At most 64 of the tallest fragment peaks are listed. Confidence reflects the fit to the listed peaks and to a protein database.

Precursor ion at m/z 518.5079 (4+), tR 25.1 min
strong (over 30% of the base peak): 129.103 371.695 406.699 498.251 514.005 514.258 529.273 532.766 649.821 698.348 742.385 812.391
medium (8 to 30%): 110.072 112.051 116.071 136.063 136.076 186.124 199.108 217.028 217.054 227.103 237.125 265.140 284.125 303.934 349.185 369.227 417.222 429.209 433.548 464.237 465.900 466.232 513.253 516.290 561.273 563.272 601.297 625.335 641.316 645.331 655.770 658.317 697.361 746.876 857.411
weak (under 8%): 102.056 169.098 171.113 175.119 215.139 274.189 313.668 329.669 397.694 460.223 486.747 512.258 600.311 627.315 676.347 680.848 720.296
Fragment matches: 116.071 y1+ +P, 369.227 y3+ +PR, 627.315 y5+ +EE, 464.237 y8++ +SGR, 532.766 y9++ +H, 601.297 y10++ +H, 649.821 y11++ +P, 433.548 y11+++, 698.348 y12++ +P, 465.900 y12+++, 746.876 y13++ +P, 498.251 y13+++, 641.316 y11-NH3++, 460.223 b4-H2O+, 561.273 b5-H2O+, 658.317 b6-H2O+, 329.669 b6-H2O++, 102.056 a1+, 514.005 p-H2O++++, 514.258 p-NH3++++, 349.185 int. GKY, 110.072 imm(H), 136.076 imm(Y)
Peptide candidates:
* EGKYTPPPHHSGREEPRP 99%
Modifications: none
Chemical formula: C90H135N29O28
Monoisotopic mass: 2070.0031 Da
Mass error: -0.3 ppm
Matched intensity: 40%
Cleavages seen: 9 of 17
Precursor neutral mass: 2070.002 Da

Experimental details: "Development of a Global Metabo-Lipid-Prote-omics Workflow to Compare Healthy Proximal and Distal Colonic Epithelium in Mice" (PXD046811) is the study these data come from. Material from Mus musculus was analysed. Experimental condition: genotype: wild type; health: healthy. The digest was prepared with trypsin. Instrument: Q Exactive HF-X (fragmentation by HCD).